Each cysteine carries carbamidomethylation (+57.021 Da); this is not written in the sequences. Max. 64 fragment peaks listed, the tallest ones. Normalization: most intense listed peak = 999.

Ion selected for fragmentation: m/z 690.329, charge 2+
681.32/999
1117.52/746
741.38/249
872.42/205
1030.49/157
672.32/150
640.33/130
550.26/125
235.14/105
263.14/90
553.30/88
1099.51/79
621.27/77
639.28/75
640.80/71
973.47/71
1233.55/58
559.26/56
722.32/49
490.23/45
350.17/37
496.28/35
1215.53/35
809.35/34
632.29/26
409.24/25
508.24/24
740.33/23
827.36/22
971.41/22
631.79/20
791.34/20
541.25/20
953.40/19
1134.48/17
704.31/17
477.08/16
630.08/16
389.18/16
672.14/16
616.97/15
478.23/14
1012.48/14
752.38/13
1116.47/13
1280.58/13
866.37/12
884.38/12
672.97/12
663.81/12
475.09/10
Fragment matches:
  409.24 y(3)
  496.28 y(4)
  553.30 y(5)
  640.33 y(6)
  741.38 y(7)
  872.42 y(8)
  973.47 y(9)
  1030.49 y(10)
  1117.52 y(11)
  559.26 y(11)^2+
  1280.58 y(12)
  640.80 y(12)^2+
  263.14 b(2)
  350.17 b(3)
  508.24 b(5)
  639.28 b(6)
  740.33 b(7)
  827.36 b(8)
  884.38 b(9)
  971.41 b(10)
  1134.48 b(11)
  1233.55 b(12)
  478.23 y(9)-18^2+
  1012.48 y(10)-18
  1099.51 y(11)-18
  550.26 y(11)-18^2+
  631.79 y(12)-18^2+
  389.18 b(4)-18
  490.23 b(5)-18
  621.27 b(6)-18
  722.32 b(7)-18
  809.35 b(8)-18
  866.37 b(9)-18
  953.40 b(10)-18
  1116.47 b(11)-18
  1215.53 b(12)-18
  235.14 a(2)
  681.32 precursor-18^2+
  632.29 y(12)-18^2+ isotope
Leading candidate: VYSGTMTSGSYVK
Certainty: near certain, 99%
Modifications: none
Calculated monoisotopic mass: 1378.6439 Da
Intensity explained: 93%
Bond coverage: 12 of 12

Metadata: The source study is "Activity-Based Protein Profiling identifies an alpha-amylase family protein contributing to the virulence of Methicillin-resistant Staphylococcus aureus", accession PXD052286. The sample originates from Staphylococcus aureus. Experimental condition: strain: USA300 JE2; material: cells; medium: tryptic soy agar with 100 mM MgCl2; time: 24 h growth; extract: streptavidin enrichment of probe-labelled proteins. Protease for the digest: trypsin. Instrument = LTQ Orbitrap; fragmentation = CID.